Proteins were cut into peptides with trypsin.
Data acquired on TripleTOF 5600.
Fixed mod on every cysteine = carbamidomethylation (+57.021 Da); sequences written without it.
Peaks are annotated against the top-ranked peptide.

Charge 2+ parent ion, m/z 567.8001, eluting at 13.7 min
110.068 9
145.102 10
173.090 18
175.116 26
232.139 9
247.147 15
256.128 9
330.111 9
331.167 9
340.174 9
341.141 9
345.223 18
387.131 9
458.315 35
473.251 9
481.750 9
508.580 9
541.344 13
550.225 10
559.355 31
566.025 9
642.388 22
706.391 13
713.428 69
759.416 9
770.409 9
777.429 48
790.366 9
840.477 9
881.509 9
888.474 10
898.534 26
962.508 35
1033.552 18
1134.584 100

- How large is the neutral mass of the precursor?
  Take the m/z, subtract 1.00728, multiply what remains by 2, and you get 1133.586 Da.

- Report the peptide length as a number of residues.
  11 amino acid residues.

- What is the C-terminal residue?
  Arginine, R.

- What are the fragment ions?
  175.116 y1 +R | 345.223 y3 +AV | 458.315 y4 +L | 559.355 y5 +T | 706.391 y6 +M[+15.9949] | 777.429 y7 +A | 962.508 y9 +GQ | 481.750 y9 2+ | 1033.552 y10 +A | 173.090 b2 +TA | 790.366 b8 | 541.344 y5-H2O | 642.388 y6-CH4SO | 713.428 y7-CH4SO | 759.416 y7-H2O | 888.474 y8-NH3 | 473.251 y9-NH3 2+ | 341.141 b4-NH3 | 1134.584 prec

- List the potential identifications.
  #1 TAGQAM[+15.9949]TLAVR - confident

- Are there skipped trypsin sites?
  No site was missed.

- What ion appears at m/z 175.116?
  The ion at m/z 175.116 is y1, corresponding to the last residue (R), charge 1+.

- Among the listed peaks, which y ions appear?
  y1, y3, y4, y5, y6, y7, y9 and y10.